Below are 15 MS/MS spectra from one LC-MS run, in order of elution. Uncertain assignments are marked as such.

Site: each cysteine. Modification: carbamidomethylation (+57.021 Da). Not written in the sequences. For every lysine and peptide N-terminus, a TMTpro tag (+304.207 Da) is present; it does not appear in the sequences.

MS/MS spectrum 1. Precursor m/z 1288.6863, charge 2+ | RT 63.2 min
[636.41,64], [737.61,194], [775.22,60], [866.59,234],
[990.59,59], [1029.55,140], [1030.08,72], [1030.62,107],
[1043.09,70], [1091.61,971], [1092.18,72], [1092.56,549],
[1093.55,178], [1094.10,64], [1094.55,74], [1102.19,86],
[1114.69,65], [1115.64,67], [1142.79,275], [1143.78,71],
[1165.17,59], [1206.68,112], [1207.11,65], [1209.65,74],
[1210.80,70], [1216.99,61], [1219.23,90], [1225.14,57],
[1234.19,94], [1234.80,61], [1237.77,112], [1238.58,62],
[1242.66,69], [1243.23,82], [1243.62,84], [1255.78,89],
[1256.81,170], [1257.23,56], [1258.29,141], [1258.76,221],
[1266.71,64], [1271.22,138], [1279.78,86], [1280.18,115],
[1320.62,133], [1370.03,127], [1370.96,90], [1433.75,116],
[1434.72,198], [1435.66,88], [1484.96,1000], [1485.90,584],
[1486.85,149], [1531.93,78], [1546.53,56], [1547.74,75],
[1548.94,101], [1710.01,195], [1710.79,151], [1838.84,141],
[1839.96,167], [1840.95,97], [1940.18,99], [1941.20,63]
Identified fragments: {"636.41": "y6", "737.61": "b1", "866.59": "b2", "990.59": "y9", "1091.61": "y10", "1114.69": "a4", "1142.79": "b4", "1143.78": "b4 iso1", "1206.68": "y11", "1237.77": "b5-H2O", "1238.58": "b5-H2O iso1", "1255.78": "b5", "1320.62": "y12", "1370.03": "b6", "1370.96": "b6 iso1", "1433.75": "y13", "1484.96": "b7", "1485.90": "b7 iso1", "1710.01": "y15", "1838.84": "y16", "1839.96": "y16 iso1", "1940.18": "b11", "1941.20": "b11 iso1"}
Rank 1: KEYILNDTGCHYVGAAR isolated at M+1 [very high, 98%]
Chemical formula: C101[13C]14H181N27[15N]4O33S | Monoisotopic mass: 2574.3510 Da | Backbone bonds with an ion: 8 of 16

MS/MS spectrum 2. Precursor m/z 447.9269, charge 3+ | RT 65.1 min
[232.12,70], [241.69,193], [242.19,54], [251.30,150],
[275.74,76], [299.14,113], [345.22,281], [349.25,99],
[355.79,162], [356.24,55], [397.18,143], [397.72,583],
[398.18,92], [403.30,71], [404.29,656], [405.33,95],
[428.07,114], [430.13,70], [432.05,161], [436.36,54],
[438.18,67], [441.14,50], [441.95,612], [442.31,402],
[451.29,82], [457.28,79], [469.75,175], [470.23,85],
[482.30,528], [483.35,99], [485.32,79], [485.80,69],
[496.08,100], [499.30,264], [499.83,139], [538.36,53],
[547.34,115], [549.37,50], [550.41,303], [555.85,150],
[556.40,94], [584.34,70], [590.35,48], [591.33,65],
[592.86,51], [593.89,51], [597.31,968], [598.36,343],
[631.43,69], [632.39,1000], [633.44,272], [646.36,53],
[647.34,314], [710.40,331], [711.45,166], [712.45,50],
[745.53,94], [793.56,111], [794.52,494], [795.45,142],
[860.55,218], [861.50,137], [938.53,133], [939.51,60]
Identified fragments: {"232.12": "y2", "241.69": "y4 2+", "251.30": "b2 2+", "299.14": "y5 2+", "345.22": "y3", "355.79": "y6 2+", "404.29": "b1", "405.33": "b1 iso1", "441.95": "parent-H2O 3+", "469.75": "y8 2+", "482.30": "y4", "499.30": "b6 2+", "555.85": "b7 2+", "584.34": "b8 2+", "597.31": "y5", "598.36": "y5 iso1", "632.39": "b3", "633.44": "b3 iso1", "710.40": "y6", "711.45": "y6 iso1", "745.53": "b4", "860.55": "b5", "861.50": "b5 iso1", "938.53": "y8", "939.51": "y8 iso1"}
Rank 1: VPMIN[Deamidated]HLGR [very high, 99%]
Chemical formula: C53[13C]7H101N15[15N]2O15S | Monoisotopic mass: 1340.7559 Da | Backbone bonds with an ion: 8 of 8

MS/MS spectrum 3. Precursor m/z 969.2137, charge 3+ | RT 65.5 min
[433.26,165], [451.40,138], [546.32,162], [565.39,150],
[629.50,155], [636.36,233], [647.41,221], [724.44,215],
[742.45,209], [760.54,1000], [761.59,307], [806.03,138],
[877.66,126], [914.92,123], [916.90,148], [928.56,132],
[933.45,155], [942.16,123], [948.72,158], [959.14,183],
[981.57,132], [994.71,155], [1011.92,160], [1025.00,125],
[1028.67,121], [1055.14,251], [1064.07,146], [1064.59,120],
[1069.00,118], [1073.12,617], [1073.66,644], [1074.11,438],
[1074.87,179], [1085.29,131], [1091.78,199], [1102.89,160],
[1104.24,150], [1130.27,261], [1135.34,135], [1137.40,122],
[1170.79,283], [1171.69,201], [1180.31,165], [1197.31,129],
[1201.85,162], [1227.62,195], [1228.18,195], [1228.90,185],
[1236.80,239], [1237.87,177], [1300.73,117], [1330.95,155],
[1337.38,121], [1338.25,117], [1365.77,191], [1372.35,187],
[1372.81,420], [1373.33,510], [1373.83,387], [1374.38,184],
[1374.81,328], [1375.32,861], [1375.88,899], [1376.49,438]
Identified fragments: {"433.26": "b1", "451.40": "y1", "546.32": "b2", "565.39": "y2", "629.50": "b3-H2O", "636.36": "y3", "647.41": "b3", "724.44": "y7 2+", "742.45": "b4-H2O", "760.54": "b4", "761.59": "b4 iso1", "981.57": "y11 2+", "1025.00": "y12 2+", "1073.66": "y13 2+", "1130.27": "y14 2+", "1201.85": "b8", "1228.18": "b16 2+ or y16-H2O 2+"}
Rank 1: QITIPSQEQEYSQ[Deamidated]KANK [low, 55%]; QITIPSQEQ[Deamidated]EYSQKANK [very low, 15%]; QITIPSQ[Deamidated]EQEYSQKANK [very low, 15%]; QITIPSQEQEYSQKANK isolated at M+1 [very low, 10%]

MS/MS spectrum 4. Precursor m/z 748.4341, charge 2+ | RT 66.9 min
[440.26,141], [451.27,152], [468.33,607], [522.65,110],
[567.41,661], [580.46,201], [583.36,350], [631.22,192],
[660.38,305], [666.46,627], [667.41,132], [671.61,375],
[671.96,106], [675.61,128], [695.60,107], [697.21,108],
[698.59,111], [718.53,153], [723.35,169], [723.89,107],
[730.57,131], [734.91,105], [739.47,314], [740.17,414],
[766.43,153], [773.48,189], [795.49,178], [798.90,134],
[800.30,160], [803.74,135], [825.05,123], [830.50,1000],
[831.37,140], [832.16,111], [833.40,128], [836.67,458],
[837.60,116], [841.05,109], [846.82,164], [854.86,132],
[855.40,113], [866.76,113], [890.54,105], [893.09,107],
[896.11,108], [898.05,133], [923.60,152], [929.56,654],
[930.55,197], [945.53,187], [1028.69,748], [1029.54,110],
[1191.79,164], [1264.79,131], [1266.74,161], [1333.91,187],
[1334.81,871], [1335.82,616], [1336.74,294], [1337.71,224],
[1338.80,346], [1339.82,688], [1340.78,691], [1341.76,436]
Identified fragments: {"440.26": "a1", "468.33": "b1", "567.41": "b2", "660.38": "y7", "666.46": "b3", "667.41": "b3 iso1", "723.35": "b4", "739.47": "parent-H2O 2+", "773.48": "y8", "830.50": "y9", "831.37": "y9 iso1", "836.67": "b5", "837.60": "b5 iso1", "923.60": "b6", "929.56": "y10", "930.55": "y10 iso1", "1028.69": "y11", "1029.54": "y11 iso1", "1264.79": "b10"}
Rank 1: YVVGLSGNAVGR [very high, 99%]
Chemical formula: C60[13C]7H111N17[15N]2O19 | Monoisotopic mass: 1494.8479 Da | Backbone bonds with an ion: 7 of 11 | Specificity: one end was not made by the enzyme

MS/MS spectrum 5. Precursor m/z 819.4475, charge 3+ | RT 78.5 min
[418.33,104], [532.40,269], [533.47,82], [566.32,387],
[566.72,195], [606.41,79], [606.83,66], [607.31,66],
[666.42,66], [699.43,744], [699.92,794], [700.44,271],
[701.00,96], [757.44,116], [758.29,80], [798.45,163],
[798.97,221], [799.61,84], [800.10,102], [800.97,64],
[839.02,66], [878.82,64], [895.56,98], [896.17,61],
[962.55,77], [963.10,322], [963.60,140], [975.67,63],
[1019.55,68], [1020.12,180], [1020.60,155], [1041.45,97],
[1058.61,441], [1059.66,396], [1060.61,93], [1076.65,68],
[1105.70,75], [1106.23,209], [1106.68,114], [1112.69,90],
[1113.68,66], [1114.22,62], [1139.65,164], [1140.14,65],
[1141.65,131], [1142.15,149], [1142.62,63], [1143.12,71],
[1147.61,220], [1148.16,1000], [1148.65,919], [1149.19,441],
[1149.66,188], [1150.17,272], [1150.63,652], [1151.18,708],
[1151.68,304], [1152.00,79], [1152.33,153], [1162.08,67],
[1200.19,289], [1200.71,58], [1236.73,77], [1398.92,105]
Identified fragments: {"418.33": "b1", "532.40": "b2", "533.47": "b2 iso1", "606.41": "y7 2+", "666.42": "y5", "699.43": "y9 2+", "757.44": "b4", "839.02": "b9 2+", "895.56": "b10 2+", "962.55": "y13 2+", "1019.55": "y14 2+", "1041.45": "b12 2+ or b6-NH3", "1058.61": "b6", "1105.70": "b13 2+"}
Rank 1: LNPQWDGEKLYQEAR isolated at M+1 [moderate, 65%]; LNPQWDGEKLYQ[Deamidated]EAR [very low, 20%]
Either deamidation, or the instrument picked a heavier isotope.

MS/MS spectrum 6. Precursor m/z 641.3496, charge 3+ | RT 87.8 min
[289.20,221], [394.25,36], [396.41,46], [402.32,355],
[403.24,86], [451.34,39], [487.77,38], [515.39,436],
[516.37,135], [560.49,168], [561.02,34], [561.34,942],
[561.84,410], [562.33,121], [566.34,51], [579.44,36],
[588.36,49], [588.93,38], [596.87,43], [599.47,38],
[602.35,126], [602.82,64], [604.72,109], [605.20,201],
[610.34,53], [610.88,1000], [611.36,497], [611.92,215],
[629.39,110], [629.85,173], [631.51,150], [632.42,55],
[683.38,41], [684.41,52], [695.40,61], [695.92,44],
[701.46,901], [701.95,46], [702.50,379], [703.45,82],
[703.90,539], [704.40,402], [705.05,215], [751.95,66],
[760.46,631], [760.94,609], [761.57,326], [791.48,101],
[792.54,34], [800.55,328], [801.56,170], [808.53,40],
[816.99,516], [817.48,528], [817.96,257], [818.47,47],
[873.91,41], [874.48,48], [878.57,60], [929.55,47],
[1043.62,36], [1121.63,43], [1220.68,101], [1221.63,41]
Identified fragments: {"289.20": "y2", "402.32": "y3", "403.24": "y3 iso1", "487.77": "b7-H2O 2+", "515.39": "y4", "516.37": "y4 iso1", "560.49": "b3", "561.34": "b8 2+", "610.88": "b9 2+", "631.51": "b4", "632.42": "b4 iso1", "683.38": "y5-H2O", "684.41": "y5-NH3", "701.46": "y5", "703.90": "b10 2+", "760.46": "b11 2+", "791.48": "b5", "792.54": "b5 iso1", "800.55": "y6", "801.56": "y6 iso1", "816.99": "b12 2+", "878.57": "b6", "929.55": "y7", "1043.62": "y8", "1121.63": "b8", "1220.68": "b9", "1221.63": "b9 iso1"}
Rank 1: AALACSNEVWILNR isolated at M+1 [very high, 99%]
Chemical formula: C78[13C]7H138N22[15N]2O24S | Monoisotopic mass: 1920.0212 Da | Backbone bonds with an ion: 10 of 13

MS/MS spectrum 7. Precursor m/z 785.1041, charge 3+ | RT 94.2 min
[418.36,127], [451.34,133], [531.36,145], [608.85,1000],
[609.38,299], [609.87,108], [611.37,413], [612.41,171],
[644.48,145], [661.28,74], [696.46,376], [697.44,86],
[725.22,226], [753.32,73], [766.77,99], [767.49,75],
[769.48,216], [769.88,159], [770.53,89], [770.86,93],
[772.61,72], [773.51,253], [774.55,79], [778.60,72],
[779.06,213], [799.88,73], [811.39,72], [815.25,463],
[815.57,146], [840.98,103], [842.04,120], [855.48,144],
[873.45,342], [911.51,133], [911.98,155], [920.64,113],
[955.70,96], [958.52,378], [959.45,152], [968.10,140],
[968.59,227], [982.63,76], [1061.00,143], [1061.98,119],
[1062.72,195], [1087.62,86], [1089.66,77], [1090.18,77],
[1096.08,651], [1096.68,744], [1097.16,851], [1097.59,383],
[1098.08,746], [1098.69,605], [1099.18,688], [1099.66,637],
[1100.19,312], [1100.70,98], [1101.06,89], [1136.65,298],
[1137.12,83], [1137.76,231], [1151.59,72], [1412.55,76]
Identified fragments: {"418.36": "b1", "531.36": "b2", "608.85": "y7 2+", "644.48": "b3", "773.51": "b4", "774.55": "b4 iso1", "779.06": "parent-H2O 3+", "799.88": "b11-H2O 2+", "873.45": "b12 2+", "911.51": "y12 2+", "920.64": "b5", "968.10": "y13 2+", "1089.66": "b13 2+", "1136.65": "b7"}
Rank 1: LLLEFTDTSYEEKR isolated at M+1 [high, 85%]; LLLEFTDTSYEEKR[Deamidated] [very low, 5%]
Either deamidation, or the instrument picked a heavier isotope.
Chemical formula: C94[13C]14H172N20[15N]4O33 | Monoisotopic mass: 2351.2870 Da | Backbone bonds with an ion: 8 of 13

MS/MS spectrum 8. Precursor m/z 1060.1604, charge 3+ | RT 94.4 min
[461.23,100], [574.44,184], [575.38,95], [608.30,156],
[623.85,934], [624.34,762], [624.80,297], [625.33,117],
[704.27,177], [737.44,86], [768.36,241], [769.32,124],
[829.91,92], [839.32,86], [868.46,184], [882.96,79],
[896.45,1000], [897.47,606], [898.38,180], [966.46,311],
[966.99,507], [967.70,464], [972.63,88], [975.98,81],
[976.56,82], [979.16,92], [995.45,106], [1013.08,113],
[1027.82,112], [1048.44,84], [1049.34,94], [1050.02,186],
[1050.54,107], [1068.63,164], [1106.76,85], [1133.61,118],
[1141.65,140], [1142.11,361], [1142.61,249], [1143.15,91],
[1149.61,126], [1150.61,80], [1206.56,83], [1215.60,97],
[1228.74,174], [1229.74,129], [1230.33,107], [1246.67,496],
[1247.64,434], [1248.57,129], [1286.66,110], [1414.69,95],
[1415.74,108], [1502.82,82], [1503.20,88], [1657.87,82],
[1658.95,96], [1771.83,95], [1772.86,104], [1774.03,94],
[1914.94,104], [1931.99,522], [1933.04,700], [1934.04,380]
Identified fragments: {"461.23": "y4", "574.44": "b3", "608.30": "y5", "623.85": "y12 2+", "704.27": "y13 2+", "737.44": "b4", "768.36": "y6", "769.32": "y6 iso1", "839.32": "y7", "868.46": "b5", "896.45": "y8", "897.47": "y8 iso1", "966.46": "b14 2+", "995.45": "y9", "1050.54": "b7-H2O", "1068.63": "b7", "1141.65": "b18 2+", "1149.61": "y11", "1150.61": "y11 iso1", "1228.74": "b8", "1229.74": "b8 iso1", "1246.67": "y12", "1247.64": "y12 iso1", "1414.69": "b10", "1657.87": "b12", "1658.95": "b12 iso1", "1771.83": "b13", "1772.86": "b13 iso1", "1931.99": "b14", "1933.04": "b14 iso1"}
Rank 1: GLVYMSICGENENCPPGVGACFGQTR isolated at M+1 [moderate, 70%]; GLVYMSICGEN[Deamidated]ENCPPGVGACFGQTR [very low, 10%]; GLVYMSICGENEN[Deamidated]CPPGVGACFGQTR [very low, 5%]

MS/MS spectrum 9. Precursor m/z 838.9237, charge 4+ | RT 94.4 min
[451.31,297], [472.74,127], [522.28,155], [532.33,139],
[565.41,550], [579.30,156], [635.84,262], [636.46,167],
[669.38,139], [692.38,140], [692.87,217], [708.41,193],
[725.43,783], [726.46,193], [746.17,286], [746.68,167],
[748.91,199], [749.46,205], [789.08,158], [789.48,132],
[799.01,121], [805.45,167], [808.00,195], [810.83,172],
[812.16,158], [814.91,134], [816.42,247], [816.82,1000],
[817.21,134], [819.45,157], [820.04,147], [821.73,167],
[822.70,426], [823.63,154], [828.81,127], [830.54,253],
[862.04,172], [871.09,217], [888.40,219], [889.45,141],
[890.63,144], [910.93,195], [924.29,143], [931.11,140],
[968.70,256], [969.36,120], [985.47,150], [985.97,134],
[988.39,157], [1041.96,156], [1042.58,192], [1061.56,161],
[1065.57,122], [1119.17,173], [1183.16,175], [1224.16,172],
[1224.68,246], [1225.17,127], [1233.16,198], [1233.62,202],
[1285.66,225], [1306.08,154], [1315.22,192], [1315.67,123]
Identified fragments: {"451.31": "y1", "472.74": "b5 2+", "522.28": "b6 2+", "532.33": "b2", "565.41": "y2", "579.30": "b7 2+", "635.84": "b8 2+", "669.38": "b3", "692.38": "b9 2+", "725.43": "y3", "726.46": "y3 iso1", "748.91": "b10 2+", "805.45": "b11 2+", "822.70": "b19 3+", "888.40": "y4", "889.45": "y4 iso1", "985.47": "y14 2+", "1041.96": "y15 2+", "1233.16": "b19 2+"}
Rank 1: NLHN[Deamidated]CVNIILLADHGMDQTYCNK [moderate, 65%]; N[Deamidated]LHNCVNIILLADHGMDQTYCNK [very low, 20%]; NLHNCVN[Deamidated]IILLADHGMDQTYCNK [very low, 15%]
Same sequence; the site is what is uncertain.

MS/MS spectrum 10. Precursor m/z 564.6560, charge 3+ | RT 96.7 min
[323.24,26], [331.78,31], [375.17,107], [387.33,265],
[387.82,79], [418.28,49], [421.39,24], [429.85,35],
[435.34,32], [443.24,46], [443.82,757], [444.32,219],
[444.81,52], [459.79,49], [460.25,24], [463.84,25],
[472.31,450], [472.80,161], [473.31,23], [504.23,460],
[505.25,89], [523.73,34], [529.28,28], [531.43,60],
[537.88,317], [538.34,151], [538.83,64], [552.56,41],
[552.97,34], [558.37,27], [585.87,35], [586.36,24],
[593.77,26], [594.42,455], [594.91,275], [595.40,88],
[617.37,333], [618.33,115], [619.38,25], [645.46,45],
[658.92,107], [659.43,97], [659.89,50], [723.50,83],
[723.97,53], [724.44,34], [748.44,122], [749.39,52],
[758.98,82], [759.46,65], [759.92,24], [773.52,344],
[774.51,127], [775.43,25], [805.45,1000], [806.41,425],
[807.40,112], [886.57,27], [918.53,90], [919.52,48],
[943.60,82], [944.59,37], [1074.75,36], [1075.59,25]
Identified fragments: {"375.17": "y3", "387.33": "b4 2+", "418.28": "b1", "443.82": "b5 2+", "459.79": "y8 2+", "472.31": "b6 2+", "504.23": "y4", "505.25": "y4 iso1", "523.73": "y9 2+", "531.43": "b2", "537.88": "b7 2+", "594.42": "b8 2+", "617.37": "y5", "618.33": "y5 iso1", "645.46": "b3", "658.92": "b9 2+", "723.50": "b10 2+", "748.44": "y6", "749.39": "y6 iso1", "758.98": "b11 2+", "773.52": "b4", "774.51": "b4 iso1", "805.45": "y7", "806.41": "y7 iso1", "886.57": "b5", "918.53": "y8", "919.52": "y8 iso1", "943.60": "b6", "944.59": "b6 iso1", "1074.75": "b7", "1075.59": "b7 iso1"}
Rank 1: LLNQLGMIEEAR isolated at M+1 [very high, 99%]
Chemical formula: C67[13C]7H128N18[15N]2O22S | Monoisotopic mass: 1689.9408 Da | Backbone bonds with an ion: 11 of 11

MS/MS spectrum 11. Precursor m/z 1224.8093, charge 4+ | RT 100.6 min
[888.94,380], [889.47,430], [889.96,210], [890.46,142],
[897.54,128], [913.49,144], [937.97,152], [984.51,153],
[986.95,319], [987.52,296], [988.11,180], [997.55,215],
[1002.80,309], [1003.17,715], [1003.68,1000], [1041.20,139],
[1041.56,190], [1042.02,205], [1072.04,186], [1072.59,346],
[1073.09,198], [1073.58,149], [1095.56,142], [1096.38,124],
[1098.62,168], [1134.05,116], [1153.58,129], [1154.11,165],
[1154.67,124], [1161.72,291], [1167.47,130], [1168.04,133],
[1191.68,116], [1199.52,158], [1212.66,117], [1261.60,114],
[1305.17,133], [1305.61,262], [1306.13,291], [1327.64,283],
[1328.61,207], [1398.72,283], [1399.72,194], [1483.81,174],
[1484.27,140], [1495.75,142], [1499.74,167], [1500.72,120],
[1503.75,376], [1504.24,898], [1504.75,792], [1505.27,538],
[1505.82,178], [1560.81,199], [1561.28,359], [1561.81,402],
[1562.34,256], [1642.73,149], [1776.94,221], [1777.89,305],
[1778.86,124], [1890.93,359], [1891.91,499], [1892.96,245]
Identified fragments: {"897.54": "y5", "913.49": "y12 2+ or y20 3+", "984.51": "b5", "986.95": "y13 2+", "1003.17": "y23 3+", "1041.20": "y24 3+", "1095.56": "y25 3+", "1098.62": "b6", "1153.58": "y16 2+", "1199.52": "b7", "1261.60": "y18 2+", "1305.17": "y19 2+ or y31 3+", "1327.64": "b8", "1328.61": "b8 iso1", "1398.72": "b9", "1399.72": "b9 iso1", "1499.74": "b10", "1500.72": "b10 iso1", "1503.75": "y23 2+", "1560.81": "y24 2+", "1642.73": "y25 2+", "1776.94": "b12", "1890.93": "b13", "1891.91": "b13 iso1"}
Rank 1: WESNYNTQATNYNPGDQSTDYGIFQINSHYWCNN[Deamidated]GK [moderate, 65%]; WESNYNTQATNYNPGDQSTDYGIFQINSHYWCN[Deamidated]NGK [very low, 15%]
Same sequence; the site is what is uncertain.

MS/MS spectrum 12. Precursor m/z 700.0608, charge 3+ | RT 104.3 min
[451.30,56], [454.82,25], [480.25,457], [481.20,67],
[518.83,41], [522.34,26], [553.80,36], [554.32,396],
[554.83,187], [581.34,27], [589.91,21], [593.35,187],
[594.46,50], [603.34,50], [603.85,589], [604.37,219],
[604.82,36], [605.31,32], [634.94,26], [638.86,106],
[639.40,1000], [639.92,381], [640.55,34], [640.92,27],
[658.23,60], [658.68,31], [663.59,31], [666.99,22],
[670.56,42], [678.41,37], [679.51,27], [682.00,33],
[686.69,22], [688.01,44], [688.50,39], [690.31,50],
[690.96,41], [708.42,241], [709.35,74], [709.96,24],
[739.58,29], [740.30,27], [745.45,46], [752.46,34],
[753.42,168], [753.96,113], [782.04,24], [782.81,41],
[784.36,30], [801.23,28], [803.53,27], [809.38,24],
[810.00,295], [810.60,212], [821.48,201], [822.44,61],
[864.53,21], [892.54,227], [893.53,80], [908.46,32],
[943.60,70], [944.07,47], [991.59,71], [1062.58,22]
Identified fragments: {"480.25": "y5", "481.20": "y5 iso1", "554.32": "b8 2+", "593.35": "y6", "594.46": "y6 iso1", "603.85": "b9 2+", "639.40": "b10 2+", "688.50": "b4", "708.42": "y7", "709.35": "y7 iso1", "745.45": "b5", "753.42": "b12 2+", "810.00": "b13 2+", "821.48": "y8", "822.44": "y8 iso1", "892.54": "y9", "893.53": "y9 iso1", "908.46": "b6", "991.59": "y10", "1062.58": "y11"}
Rank 1: LAQAGYQAVAIDLPGLGH [very high, 99%]
Chemical formula: C89[13C]7H153N23[15N]2O27 | Monoisotopic mass: 2097.1543 Da | Backbone bonds with an ion: 10 of 17 | Specificity: one end was not made by the enzyme

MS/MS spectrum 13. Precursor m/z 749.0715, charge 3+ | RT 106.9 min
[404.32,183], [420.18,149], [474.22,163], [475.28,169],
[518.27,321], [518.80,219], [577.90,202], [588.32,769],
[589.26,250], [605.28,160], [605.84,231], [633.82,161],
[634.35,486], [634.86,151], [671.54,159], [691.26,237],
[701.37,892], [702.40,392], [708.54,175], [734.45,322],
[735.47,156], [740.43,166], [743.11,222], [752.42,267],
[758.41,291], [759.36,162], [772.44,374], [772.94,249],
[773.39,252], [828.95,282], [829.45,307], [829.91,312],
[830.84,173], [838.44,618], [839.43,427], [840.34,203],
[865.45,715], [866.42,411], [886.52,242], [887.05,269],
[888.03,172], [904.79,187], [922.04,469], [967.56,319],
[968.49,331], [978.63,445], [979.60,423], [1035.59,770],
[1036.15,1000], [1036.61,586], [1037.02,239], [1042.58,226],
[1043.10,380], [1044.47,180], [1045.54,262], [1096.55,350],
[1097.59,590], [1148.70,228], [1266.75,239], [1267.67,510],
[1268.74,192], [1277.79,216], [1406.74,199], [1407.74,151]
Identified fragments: {"404.32": "b1", "474.22": "y4", "589.26": "y5", "605.84": "y10 2+", "634.35": "y11 2+", "702.40": "y6", "743.11": "parent-H2O 3+", "752.42": "b4", "772.44": "b11 2+", "829.45": "b12 2+", "839.43": "y7", "840.34": "y7 iso1", "865.45": "b5", "866.42": "b5 iso1", "886.52": "b13 2+", "968.49": "y8", "978.63": "b15 2+ or b6", "1035.59": "b7", "1036.15": "b16 2+", "1097.59": "y9", "1148.70": "b8", "1267.67": "y11", "1268.74": "y11 iso1", "1277.79": "b9", "1406.74": "b10", "1407.74": "b10 iso1"}
Rank 1: VCSTLLGLEEHLN[Deamidated]ALDR [moderate, 80%]

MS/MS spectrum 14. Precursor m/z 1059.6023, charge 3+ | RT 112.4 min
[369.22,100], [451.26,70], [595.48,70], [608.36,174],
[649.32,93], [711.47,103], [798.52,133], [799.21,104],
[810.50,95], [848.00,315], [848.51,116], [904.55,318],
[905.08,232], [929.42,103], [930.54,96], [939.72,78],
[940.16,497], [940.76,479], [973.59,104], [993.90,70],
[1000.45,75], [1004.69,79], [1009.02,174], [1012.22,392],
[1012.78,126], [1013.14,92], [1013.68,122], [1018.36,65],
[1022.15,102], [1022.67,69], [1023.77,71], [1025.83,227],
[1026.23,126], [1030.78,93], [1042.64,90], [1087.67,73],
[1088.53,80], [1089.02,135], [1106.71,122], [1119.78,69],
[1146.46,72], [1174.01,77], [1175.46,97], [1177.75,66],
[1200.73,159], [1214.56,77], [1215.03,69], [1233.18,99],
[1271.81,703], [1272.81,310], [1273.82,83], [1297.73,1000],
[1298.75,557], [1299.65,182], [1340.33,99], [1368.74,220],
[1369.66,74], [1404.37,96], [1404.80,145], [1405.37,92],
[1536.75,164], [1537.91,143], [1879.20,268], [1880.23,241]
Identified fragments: {"369.22": "y3", "649.32": "y14 2+", "798.52": "b12 2+", "848.00": "b13 2+", "904.55": "y19 2+ or b14 2+", "940.16": "b15 2+", "1087.67": "b7", "1200.73": "b8 or y13", "1271.81": "b9", "1272.81": "b9 iso1", "1297.73": "y14", "1298.75": "y14 iso1", "1340.33": "b24 2+", "1368.74": "y15", "1369.66": "y15 iso1", "1404.37": "b26 2+", "1879.20": "b15", "1880.23": "b15 iso1"}
Rank 1: LLAEQEVLAPQVVLAPGGGAAYNLGAPPR isolated at M+1 [low, 55%]

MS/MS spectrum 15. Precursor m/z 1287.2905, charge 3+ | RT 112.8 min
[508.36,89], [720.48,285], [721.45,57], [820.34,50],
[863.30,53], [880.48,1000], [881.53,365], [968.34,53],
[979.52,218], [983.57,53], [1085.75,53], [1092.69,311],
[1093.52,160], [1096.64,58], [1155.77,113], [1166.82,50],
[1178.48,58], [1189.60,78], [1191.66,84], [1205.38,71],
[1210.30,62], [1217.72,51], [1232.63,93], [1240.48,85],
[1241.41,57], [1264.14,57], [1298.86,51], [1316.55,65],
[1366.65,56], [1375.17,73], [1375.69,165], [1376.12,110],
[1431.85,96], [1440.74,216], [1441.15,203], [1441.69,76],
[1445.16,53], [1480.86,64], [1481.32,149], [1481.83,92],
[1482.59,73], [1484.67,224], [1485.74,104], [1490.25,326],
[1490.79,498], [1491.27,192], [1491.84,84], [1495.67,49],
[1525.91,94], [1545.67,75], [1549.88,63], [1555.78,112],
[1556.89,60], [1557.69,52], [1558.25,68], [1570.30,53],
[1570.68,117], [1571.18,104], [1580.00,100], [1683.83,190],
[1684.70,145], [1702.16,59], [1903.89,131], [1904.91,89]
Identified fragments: {"508.36": "y2", "720.48": "y4", "721.45": "y4 iso1", "880.48": "y5", "881.53": "y5 iso1", "979.52": "y6", "1092.69": "y7", "1093.52": "y7 iso1", "1096.64": "b7", "1191.66": "y8", "1240.48": "b21 2+", "1375.17": "b24-H2O 2+", "1431.85": "b25-H2O 2+", "1440.74": "b25 2+", "1481.32": "b26-H2O 2+", "1484.67": "b11", "1485.74": "b11 iso1", "1490.25": "b26 2+", "1495.67": "y26 2+", "1555.78": "b12", "1556.89": "b12 iso1", "1570.68": "b27 2+", "1683.83": "b13", "1684.70": "b13 iso1", "1903.89": "b15", "1904.91": "b15 iso1"}
Rank 1: NYDGDVQSDSVAQGYGSLGMMTSVLVCPDGK isolated at M+1 [high, 90%]
Chemical formula: C151[13C]14H262N38[15N]4O57S3 | Monoisotopic mass: 3857.8407 Da | Backbone bonds with an ion: 13 of 30

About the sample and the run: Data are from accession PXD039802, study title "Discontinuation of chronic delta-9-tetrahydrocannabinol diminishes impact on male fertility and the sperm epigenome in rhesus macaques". The sample was sourced from Macaca mulatta. Peptides were produced with trypsin as the protease. Note that the instrument was Orbitrap Fusion. Fragments were measured at unit resolution, so match them within 0.5 m/z.